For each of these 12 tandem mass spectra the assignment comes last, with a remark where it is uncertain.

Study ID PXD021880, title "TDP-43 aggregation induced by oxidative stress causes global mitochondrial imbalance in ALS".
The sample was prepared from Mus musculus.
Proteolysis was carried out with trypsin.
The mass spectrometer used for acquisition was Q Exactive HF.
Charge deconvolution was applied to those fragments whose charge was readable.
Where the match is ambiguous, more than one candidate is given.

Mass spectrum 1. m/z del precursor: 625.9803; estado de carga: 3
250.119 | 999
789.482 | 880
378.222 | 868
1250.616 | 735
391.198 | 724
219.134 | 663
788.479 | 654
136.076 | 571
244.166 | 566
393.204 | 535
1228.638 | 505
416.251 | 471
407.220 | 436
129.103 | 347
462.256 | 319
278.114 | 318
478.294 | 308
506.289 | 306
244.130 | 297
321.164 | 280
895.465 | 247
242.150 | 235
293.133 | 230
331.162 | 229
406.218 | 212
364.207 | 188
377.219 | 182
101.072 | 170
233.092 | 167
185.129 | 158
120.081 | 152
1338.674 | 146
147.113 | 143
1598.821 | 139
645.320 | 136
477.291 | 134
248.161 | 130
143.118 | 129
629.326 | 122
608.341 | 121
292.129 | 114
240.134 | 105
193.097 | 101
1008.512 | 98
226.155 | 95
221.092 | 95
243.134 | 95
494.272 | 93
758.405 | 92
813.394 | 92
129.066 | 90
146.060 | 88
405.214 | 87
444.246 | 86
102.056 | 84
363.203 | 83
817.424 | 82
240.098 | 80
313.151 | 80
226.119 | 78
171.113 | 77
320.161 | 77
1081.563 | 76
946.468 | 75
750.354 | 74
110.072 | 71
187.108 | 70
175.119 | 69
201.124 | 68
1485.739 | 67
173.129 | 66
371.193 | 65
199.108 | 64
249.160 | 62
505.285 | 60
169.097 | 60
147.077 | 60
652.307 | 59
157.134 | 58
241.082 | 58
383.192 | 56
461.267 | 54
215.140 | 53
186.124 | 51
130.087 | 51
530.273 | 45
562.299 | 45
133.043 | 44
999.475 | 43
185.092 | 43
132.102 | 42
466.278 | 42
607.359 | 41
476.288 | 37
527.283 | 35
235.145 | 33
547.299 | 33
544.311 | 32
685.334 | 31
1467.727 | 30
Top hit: NYLEQPGKEC(pam)VQPATK
Confidence: more likely than not
Could also be: none close
Observed mass: 1874.919 Da
Assignments: y1 at 147.113; y2 at 248.161; y4 at 416.251; y5 at 544.311; y7 at 817.424; y8 at 946.468; y11 at 1228.638; y13 at 1485.739; y14 at 1598.821; b2 at 278.114; b3 at 391.198; y1-H2O at 129.103; y1-NH3 at 130.087; y5-NH3 at 527.283; y12-H2O at 1338.674; y13-H2O at 1467.727; a2 at 250.119; a3 at 363.203; LEQ internal at 371.193; PGKEC(pam)V internal at 685.334; imm. Q at 101.072; imm. E at 102.056; imm. Y at 136.076

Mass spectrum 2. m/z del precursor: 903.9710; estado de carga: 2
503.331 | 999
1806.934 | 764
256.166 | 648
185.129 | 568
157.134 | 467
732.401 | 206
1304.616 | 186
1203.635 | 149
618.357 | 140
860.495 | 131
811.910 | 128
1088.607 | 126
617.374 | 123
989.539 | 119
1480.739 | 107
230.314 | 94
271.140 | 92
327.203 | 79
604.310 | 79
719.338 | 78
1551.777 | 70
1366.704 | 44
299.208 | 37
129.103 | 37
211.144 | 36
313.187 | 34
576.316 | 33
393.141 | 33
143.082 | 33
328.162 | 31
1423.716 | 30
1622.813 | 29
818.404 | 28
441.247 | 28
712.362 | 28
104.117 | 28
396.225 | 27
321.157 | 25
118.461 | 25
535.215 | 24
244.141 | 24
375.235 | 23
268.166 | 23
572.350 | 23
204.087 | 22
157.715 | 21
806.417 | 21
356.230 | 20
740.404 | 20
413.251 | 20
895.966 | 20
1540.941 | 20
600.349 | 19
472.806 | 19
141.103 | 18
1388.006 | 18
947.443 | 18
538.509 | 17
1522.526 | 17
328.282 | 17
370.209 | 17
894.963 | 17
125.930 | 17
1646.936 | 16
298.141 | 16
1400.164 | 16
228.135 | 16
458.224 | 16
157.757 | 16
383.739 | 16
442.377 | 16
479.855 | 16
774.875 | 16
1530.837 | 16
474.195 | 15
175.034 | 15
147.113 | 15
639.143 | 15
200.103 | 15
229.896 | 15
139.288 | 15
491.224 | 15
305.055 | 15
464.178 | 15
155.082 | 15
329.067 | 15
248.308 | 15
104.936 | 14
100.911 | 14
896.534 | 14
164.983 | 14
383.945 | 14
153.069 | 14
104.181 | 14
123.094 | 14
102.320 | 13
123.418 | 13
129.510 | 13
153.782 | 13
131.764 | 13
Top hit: ALAAGGYDVEKNN(deam)SRIK
Confidence: highly likely
Could also be: none close
PTMs: deamidation on N13 | Monoisotopic mass: 1805.9272 Da | Observed mass: 1805.927 Da
Assignments: y1 at 147.113; y4 at 503.331; y5 at 618.357; y6 at 732.401; y7 at 860.495; y8 at 989.539; y9 at 1088.607; y10 at 1203.635; y11 at 1366.704; y12 at 1423.716; y12^2 at 712.362; y13 at 1480.739; y14 at 1551.777; y15 at 1622.813; y15^2 at 811.910; b2 at 185.129; b3 at 256.166; b4 at 327.203; b6 at 441.247; b7 at 604.310; b8 at 719.338; b9 at 818.404; b10 at 947.443; b13 at 1304.616; y1-H2O at 129.103; y5-H2O at 600.349; a2 at 157.134; a4 at 299.208; a6 at 413.251; a7 at 576.316; precursor-H2O^2 at 894.963; precursor at 1806.934; AA internal at 143.082; AAG internal at 200.103; SR internal at 244.141; LAAG internal at 313.187; GGYD internal at 393.141

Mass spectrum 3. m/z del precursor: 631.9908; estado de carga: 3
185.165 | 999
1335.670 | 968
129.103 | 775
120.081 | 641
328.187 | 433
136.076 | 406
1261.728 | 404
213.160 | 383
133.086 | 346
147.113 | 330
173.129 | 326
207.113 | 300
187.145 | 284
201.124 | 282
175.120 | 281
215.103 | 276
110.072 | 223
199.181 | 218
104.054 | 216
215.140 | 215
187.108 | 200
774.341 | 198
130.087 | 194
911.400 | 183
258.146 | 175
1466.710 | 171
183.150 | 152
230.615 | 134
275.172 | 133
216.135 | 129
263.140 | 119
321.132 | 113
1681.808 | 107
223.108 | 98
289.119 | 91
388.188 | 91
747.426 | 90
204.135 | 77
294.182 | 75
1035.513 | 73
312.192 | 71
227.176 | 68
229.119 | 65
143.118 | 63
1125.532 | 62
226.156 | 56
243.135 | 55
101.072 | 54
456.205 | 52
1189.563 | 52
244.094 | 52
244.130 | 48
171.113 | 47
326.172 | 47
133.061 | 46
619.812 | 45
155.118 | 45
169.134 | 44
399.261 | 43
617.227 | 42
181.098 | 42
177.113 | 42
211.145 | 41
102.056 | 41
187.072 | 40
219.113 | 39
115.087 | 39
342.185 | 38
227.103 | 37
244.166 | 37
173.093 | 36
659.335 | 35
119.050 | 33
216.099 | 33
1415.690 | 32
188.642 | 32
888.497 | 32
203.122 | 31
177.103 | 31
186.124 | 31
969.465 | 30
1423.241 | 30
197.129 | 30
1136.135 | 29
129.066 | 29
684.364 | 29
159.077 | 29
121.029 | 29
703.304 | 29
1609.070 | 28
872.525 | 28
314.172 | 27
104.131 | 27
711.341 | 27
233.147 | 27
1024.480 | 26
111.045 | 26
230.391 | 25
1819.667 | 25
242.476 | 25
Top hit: VLDVMPLTLHAC(cam)MHQK isolated at M+1
Confidence: almost certain
Could also be: none close
PTMs: carbamidomethylation on C12 | Monoisotopic mass: 1891.9471 Da | Protein: ATP-dependent RNA helicase DDX24 (Ddx24, Q9ESV0) | Observed mass: 1892.951 Da (M+1 peak)
Assignments: y1 at 147.113; y2 at 275.172; y5 at 703.304; y6 at 774.341; y7 at 911.400; y7^2 at 456.205; y8 at 1024.480; y9 at 1125.532; y10^2 at 619.812; y11 at 1335.670; y12 at 1466.710; b2 at 213.160; b3 at 328.187; y1-H2O at 129.103; y1-NH3 at 130.087; y2-NH3 at 258.146; y11-H2O^2 at 659.335; a2 at 185.165; PLT-H2O internal at 294.182; PLT internal at 312.192; MPL internal at 342.185; imm. Q at 101.072; imm. M at 104.054; imm. H at 110.072

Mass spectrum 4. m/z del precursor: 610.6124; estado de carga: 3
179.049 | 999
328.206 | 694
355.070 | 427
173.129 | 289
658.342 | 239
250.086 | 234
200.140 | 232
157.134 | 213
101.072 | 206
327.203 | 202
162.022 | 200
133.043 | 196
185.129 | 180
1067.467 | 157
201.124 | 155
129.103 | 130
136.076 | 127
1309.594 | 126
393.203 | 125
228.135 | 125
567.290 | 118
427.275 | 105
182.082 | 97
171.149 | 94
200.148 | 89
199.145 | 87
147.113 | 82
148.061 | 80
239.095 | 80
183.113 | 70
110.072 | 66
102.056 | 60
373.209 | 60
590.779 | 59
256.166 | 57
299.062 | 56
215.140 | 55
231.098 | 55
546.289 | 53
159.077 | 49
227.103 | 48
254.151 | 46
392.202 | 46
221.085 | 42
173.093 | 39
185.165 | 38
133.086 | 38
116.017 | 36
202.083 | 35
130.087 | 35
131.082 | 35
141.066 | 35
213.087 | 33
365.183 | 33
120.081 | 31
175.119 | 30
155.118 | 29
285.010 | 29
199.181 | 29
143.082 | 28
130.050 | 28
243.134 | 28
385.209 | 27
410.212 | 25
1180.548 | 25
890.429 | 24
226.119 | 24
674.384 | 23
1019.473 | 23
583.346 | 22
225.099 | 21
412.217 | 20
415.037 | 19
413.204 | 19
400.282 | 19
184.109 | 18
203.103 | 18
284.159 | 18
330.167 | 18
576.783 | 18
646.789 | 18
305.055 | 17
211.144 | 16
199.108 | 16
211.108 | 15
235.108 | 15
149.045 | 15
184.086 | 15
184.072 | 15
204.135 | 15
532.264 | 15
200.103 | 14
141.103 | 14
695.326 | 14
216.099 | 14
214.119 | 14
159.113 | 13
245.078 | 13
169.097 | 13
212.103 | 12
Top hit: TGVHHYSGNNIELGTAC(cam)
Confidence: almost certain
Could also be: none close
PTMs: carbamidomethylation on C17 | Monoisotopic mass: 1828.8162 Da | Protein: Large ribosomal subunit protein eL30 (Rpl30, P62889) | Observed mass: 1828.815 Da
Assignments: y1 at 179.049; y2 at 250.086; b2 at 159.077; b5 at 532.264; b6 at 695.326; b10 at 1067.467; b11 at 1180.548; b11^2 at 590.779; b12 at 1309.594; b2-H2O at 141.066; b12-NH3^2 at 646.789; a2 at 131.082; imm. E at 102.056; imm. H at 110.072; imm. C(cam) at 133.043; imm. Y at 136.076

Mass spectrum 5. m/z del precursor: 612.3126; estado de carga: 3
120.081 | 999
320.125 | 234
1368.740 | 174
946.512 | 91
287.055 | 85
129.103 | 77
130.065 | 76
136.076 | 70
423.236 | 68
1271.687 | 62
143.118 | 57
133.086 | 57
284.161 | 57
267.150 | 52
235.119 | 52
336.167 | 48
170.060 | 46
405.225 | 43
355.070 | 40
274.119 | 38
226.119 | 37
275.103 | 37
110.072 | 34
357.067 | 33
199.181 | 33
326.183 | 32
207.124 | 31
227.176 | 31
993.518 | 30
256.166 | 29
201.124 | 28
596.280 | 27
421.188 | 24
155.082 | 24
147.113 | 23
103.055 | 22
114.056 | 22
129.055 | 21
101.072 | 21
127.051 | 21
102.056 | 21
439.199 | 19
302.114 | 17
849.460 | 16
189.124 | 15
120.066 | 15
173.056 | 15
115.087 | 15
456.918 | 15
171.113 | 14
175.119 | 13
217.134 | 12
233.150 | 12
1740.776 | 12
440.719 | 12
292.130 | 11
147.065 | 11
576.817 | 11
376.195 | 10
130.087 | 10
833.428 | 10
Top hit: GDFFPPERPQQLPHGL
Confidence: highly likely
Could also be: none close
PTMs: none | Monoisotopic mass: 1833.9162 Da | Protein: Heterogeneous nuclear ribonucleoprotein M (Hnrnpm, Q9D0E1) | Observed mass: 1833.916 Da
Assignments: y2 at 189.124; y3 at 326.183; y4 at 423.236; y11 at 1271.687; y12 at 1368.740; b2 at 173.056; b3 at 320.125; y2-H2O at 171.113; y4-H2O at 405.225; b3-H2O at 302.114; a3 at 292.130; PH-CO internal at 207.124; PQ internal at 226.119; PH internal at 235.119; imm. Q at 101.072; imm. E at 102.056; imm. H at 110.072; imm. F at 120.081

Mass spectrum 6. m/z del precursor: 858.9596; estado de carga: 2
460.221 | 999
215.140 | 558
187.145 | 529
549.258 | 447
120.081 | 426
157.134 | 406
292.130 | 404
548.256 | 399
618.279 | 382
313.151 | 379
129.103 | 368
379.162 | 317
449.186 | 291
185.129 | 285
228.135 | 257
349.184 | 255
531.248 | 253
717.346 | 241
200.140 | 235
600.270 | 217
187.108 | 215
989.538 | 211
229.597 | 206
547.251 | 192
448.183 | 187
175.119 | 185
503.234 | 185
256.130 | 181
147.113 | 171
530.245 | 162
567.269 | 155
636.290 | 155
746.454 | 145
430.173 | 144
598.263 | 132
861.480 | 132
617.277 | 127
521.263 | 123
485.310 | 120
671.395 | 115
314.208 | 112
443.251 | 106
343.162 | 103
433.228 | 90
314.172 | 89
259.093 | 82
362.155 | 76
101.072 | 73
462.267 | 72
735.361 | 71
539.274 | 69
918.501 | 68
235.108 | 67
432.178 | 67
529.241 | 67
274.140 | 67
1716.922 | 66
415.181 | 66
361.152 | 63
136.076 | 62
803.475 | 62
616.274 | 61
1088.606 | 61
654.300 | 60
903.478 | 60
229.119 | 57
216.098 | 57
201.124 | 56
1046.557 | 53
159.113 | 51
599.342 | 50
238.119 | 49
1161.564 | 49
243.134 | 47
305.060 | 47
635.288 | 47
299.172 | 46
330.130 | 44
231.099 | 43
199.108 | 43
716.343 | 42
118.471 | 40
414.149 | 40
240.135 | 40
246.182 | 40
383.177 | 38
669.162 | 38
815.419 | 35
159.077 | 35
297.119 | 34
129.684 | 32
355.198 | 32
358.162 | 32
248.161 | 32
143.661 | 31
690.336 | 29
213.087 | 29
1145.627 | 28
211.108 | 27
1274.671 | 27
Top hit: TIVEE(cam)VQDGKVISSR
Confidence: more likely than not
Could also be: TIVEEVQDGK(cam)VISSR (less likely)
The fragments leave the site open.
Observed mass: 1715.905 Da
Assignments for the first candidate: y1 at 175.119; y3 at 349.184; y4 at 462.267; y7 at 746.454; y8 at 861.480; y9 at 989.538; y10 at 1088.606; y11 at 1274.671; b2 at 215.140; b3 at 314.208; b4 at 443.251; a2 at 187.145; precursor at 1716.922; imm. Q at 101.072

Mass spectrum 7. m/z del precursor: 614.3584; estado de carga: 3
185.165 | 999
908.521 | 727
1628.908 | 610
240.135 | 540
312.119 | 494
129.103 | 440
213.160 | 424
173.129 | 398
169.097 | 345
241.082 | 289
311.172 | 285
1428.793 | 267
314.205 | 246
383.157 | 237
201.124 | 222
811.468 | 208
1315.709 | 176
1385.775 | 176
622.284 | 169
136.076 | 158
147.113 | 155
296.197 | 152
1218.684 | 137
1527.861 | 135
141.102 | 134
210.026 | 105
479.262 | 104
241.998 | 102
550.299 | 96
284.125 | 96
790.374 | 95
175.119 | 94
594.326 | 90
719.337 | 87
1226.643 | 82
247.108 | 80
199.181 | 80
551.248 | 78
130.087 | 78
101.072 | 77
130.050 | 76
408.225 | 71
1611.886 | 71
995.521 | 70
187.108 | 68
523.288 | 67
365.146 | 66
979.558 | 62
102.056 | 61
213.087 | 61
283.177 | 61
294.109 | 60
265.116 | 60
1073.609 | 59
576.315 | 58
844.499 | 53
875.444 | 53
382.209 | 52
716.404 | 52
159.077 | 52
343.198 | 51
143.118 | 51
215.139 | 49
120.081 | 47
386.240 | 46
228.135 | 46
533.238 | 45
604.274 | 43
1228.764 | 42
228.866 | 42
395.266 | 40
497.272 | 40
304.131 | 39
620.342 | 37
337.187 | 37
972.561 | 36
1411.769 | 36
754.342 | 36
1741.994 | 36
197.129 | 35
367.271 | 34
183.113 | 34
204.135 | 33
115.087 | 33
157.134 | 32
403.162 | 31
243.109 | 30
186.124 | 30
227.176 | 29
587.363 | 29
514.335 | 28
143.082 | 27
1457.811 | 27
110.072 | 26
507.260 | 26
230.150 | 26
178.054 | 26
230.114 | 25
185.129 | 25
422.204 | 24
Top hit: VLTVINQTQKE(cam)NLRK
Confidence: less likely
Could also be: VLTVINQTQKENLRK(cam) (less likely)
The fragments leave the site open.
Observed mass: 1840.053 Da
Assignments for the first candidate: y1 at 147.113; y5 at 716.404; y6 at 844.499; y7 at 972.561; y8 at 1073.609; y10 at 1315.709; y11 at 1428.793; y12 at 1527.861; y13 at 1628.908; y14 at 1741.994; b2 at 213.160; b3 at 314.205; y1-H2O at 129.103; y1-NH3 at 130.087; y11-NH3 at 1411.769; y13-NH3 at 1611.886; b3-H2O at 296.197; b4-H2O at 395.266; b9-H2O at 979.558; a2 at 185.165; imm. Q at 101.072

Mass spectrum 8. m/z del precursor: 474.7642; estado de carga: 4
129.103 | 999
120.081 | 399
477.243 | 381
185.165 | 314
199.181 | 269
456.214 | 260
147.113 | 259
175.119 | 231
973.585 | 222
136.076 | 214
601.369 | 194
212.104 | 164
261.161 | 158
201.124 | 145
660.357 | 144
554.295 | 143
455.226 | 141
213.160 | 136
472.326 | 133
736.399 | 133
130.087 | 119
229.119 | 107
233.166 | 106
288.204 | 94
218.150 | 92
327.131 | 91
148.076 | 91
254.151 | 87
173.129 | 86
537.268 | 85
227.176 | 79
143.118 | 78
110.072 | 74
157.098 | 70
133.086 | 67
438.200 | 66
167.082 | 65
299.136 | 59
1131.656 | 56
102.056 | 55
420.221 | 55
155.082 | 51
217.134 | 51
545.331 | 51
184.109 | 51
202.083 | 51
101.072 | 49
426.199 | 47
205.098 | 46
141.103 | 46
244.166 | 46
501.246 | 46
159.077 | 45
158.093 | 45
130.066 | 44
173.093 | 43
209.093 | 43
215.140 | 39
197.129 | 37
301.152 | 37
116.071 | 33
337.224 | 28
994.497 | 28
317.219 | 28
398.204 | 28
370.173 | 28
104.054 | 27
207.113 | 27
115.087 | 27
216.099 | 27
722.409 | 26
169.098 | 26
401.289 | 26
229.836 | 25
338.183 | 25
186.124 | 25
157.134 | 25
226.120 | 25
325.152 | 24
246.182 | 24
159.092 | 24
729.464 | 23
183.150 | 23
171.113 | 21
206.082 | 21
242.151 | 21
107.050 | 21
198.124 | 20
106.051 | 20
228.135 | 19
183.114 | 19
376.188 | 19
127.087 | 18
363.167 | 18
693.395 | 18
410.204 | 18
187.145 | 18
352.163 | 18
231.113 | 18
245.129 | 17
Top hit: KD(cam)PGVPNSAPFKEALLR
Confidence: less likely
Could also be: (cam)-KDPGVPNSAPFKEALLR (less likely); K(cam)DPGVPNSAPFKEALLR (less likely)
The fragments leave the site open.
Observed mass: 1895.028 Da
Assignments for the first candidate: y1 at 175.119; y2 at 288.204; y3 at 401.289; y4 at 472.326; y5 at 601.369; y6 at 729.464; y8 at 973.585; y10 at 1131.656; b2 at 301.152; b3 at 398.204; b4 at 455.226; b5 at 554.295; y1-NH3 at 158.093; b4-NH3 at 438.200; b5-NH3 at 537.268; PGV internal at 254.151; PNS internal at 299.136; D(cam)PG internal at 327.131; PNSA internal at 370.173; D(cam)PGV internal at 426.199; imm. E at 102.056; imm. F at 120.081

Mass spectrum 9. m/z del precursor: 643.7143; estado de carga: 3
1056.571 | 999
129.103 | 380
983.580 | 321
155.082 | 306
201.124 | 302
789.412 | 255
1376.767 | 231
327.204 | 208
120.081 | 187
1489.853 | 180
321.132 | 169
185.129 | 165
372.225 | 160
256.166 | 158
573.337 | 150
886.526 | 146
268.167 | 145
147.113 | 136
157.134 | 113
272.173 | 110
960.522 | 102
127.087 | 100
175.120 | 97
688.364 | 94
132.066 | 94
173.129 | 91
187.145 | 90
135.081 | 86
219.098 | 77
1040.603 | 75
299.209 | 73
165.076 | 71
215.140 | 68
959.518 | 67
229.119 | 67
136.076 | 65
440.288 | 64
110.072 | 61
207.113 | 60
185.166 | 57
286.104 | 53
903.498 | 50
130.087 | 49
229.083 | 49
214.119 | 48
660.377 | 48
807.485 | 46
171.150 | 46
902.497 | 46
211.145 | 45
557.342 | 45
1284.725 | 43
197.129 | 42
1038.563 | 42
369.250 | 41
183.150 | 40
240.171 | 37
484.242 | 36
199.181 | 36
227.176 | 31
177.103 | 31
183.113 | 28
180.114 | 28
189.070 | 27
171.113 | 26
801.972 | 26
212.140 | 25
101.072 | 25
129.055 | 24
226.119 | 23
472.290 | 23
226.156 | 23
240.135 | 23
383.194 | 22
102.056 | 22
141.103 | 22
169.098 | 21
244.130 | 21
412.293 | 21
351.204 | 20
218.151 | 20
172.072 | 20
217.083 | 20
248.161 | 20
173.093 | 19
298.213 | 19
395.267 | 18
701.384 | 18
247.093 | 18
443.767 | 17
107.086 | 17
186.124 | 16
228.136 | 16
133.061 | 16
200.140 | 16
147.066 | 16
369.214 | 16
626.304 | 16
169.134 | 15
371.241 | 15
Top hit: LAAAILGGVDQIHIK(cam)PGAK
Confidence: more likely than not
Could also be: none close
Observed mass: 1928.121 Da
Assignments: y1 at 147.113; y2 at 218.151; y4 at 372.225; y5 at 557.342; y7 at 807.485; y12^2 at 660.377; y13 at 1376.767; y14 at 1489.853; y15^2 at 801.972; b2 at 185.129; b3 at 256.166; b4 at 327.204; b5 at 440.288; y1-H2O at 129.103; y1-NH3 at 130.087; y2-H2O at 200.140; y2-NH3 at 201.124; a2 at 157.134; a4 at 299.209; a5 at 412.293; AAA internal at 214.119; PGA internal at 226.119; LGG internal at 228.136; AIL internal at 298.213; AAIL internal at 369.250; imm. Q at 101.072; imm. H at 110.072

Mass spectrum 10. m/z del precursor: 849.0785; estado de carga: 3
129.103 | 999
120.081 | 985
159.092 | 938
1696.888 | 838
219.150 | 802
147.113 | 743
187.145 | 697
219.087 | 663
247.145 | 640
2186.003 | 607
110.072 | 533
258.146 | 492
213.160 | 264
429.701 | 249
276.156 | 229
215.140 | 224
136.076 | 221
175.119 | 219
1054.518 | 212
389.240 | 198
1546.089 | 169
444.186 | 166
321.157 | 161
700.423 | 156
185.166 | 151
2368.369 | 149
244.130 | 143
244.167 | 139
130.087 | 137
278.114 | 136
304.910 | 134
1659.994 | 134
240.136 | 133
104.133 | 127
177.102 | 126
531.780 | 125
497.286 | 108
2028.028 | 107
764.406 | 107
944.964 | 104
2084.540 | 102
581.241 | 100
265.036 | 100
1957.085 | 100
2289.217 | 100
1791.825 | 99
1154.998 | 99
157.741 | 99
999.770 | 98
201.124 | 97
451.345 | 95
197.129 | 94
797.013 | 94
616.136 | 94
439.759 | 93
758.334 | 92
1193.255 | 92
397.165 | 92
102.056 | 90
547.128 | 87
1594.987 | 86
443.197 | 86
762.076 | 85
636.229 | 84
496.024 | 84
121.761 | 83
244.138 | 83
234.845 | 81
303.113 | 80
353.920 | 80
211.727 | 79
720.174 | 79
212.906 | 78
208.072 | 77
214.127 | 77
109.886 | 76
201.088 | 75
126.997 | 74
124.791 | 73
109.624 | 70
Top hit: FVIHC(cam)NSPVWGADKC(cam)E(me)ELLEK
Confidence: less likely
Could also be: FVIHC(cam)NSPVWGADKC(cam)EE(me)LLEK (less likely); FVIHC(cam)NSPVWGADK(me)C(cam)EELLEK (less likely)
The fragments leave the site open.
Protein: Core histone macro-H2A.1 (Macroh2a1, Q9QZQ8) | Observed mass: 2544.214 Da
Assignments for the first candidate: y1 at 147.113; y2 at 276.156; y3 at 389.240; y8^2 at 531.780; y16^2 at 944.964; y18 at 2186.003; b2 at 247.145; b4 at 497.286; b7^2 at 429.701; b9 at 1054.518; y1-H2O at 129.103; y1-NH3 at 130.087; y2-H2O at 258.146; a2 at 219.150; VI-CO internal at 185.166; PV internal at 197.129; VI internal at 213.160; DK internal at 244.130; imm. E at 102.056; imm. H at 110.072; imm. F at 120.081; imm. W at 159.092

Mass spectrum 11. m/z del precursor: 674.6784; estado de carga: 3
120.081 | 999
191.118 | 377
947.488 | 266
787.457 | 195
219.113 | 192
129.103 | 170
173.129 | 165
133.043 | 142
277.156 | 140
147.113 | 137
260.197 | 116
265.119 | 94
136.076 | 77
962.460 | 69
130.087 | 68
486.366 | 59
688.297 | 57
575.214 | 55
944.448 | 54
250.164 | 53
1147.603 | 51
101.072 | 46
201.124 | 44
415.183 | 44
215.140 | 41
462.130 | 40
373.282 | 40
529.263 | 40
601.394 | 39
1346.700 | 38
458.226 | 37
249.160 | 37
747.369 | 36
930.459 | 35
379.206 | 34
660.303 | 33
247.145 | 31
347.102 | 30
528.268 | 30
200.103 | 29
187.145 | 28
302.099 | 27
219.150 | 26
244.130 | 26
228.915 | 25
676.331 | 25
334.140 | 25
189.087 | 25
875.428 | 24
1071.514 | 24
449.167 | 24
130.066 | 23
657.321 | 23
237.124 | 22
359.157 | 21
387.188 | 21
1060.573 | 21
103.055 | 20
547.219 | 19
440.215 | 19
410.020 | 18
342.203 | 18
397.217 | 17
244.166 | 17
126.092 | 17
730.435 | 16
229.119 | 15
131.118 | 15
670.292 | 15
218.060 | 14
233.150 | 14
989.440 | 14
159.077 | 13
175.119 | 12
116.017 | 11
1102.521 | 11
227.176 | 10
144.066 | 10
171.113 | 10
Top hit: FADDKVAQSLC(cam)GEDLIIK
Confidence: almost certain
Could also be: none close
PTMs: carbamidomethylation on C11 | Monoisotopic mass: 2021.0139 Da | Protein: TAR DNA-binding protein 43 (Tardbp, Q921F2) | Observed mass: 2021.013 Da
Assignments: y1 at 147.113; y2 at 260.197; y3 at 373.282; y3^2 at 187.145; y4 at 486.366; y5 at 601.394; y6 at 730.435; y7 at 787.457; y8 at 947.488; y9 at 1060.573; y10 at 1147.603; y12 at 1346.700; b2 at 219.113; b3 at 334.140; b4 at 449.167; b6 at 676.331; b7 at 747.369; b8 at 875.428; b9 at 962.460; y1-H2O at 129.103; y1-NH3 at 130.087; y8-NH3 at 930.459; b9-H2O at 944.448; a2 at 191.118; VA internal at 171.113; SL-CO internal at 173.129; AQ internal at 200.103; SL internal at 201.124; C(cam)G internal at 218.060; LI internal at 227.176; DL internal at 229.119; DK internal at 244.130; ADD internal at 302.099; DLI internal at 342.203; C(cam)GE internal at 347.102; DDK internal at 359.157; GEDL internal at 415.183; DDKV internal at 458.226; C(cam)GED internal at 462.130; imm. Q at 101.072; imm. F at 120.081; imm. C(cam) at 133.043

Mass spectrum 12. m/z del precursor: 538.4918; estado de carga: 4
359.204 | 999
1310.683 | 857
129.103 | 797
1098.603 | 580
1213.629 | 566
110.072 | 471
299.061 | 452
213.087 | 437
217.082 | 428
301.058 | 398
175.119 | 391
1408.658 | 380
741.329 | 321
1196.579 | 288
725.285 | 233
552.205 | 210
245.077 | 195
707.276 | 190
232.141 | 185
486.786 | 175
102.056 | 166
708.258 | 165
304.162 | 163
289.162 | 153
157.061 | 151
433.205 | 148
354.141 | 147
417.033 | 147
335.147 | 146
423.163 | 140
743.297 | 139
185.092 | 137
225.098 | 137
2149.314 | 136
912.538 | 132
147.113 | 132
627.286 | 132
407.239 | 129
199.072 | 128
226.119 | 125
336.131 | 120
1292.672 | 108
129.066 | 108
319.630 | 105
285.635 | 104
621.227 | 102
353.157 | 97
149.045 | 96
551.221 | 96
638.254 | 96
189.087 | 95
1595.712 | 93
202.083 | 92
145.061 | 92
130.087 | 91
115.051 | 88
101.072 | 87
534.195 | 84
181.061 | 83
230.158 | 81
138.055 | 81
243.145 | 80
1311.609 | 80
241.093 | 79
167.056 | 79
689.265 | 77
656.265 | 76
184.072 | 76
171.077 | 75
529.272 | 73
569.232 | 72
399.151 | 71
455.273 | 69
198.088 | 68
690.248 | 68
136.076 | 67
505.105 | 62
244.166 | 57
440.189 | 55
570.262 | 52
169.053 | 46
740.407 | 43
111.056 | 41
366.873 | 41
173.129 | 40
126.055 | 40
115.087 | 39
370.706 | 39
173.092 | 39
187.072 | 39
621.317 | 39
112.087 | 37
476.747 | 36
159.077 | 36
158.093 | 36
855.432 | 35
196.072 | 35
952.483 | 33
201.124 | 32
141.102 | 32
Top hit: QSHSESSPDGEVKSRT(ph)PSR
Confidence: more likely than not
Could also be: QSHSESSPDGEVKS(ph)RTPSR (less likely)
The fragments leave the site open.
Protein: Serine/arginine repetitive matrix protein 2 (Srrm2, Q8BTI8) | Observed mass: 2149.938 Da
Assignments for the first candidate: y1 at 175.119; y3 at 359.204; y10 at 1196.579; y11 at 1311.609; y12 at 1408.658; b3 at 353.157; b4 at 440.189; b5 at 569.232; b6 at 656.265; b7 at 743.297; y1-NH3 at 158.093; y7-H3PO4^2 at 407.239; y8-H3PO4 at 912.538; y10-H3PO4 at 1098.603; y11-H3PO4 at 1213.629; y12-H3PO4 at 1310.683; b2-H2O at 198.088; b2-NH3 at 199.072; b3-H2O at 335.147; b3-NH3 at 336.131; b4-NH3 at 423.163; b5-H2O at 551.221; b5-NH3 at 552.205; b6-H2O at 638.254; b6-H2O^2 at 319.630; b7-H2O at 725.285; a1 at 101.072; GE-CO internal at 159.077; SP internal at 185.092; GE internal at 187.072; SE-CO internal at 189.087; PD internal at 213.087; SE internal at 217.082; SH internal at 225.098; HSE internal at 354.141; PDGE internal at 399.151; imm. E at 102.056; imm. H at 110.072; imm. R-NH3 at 112.087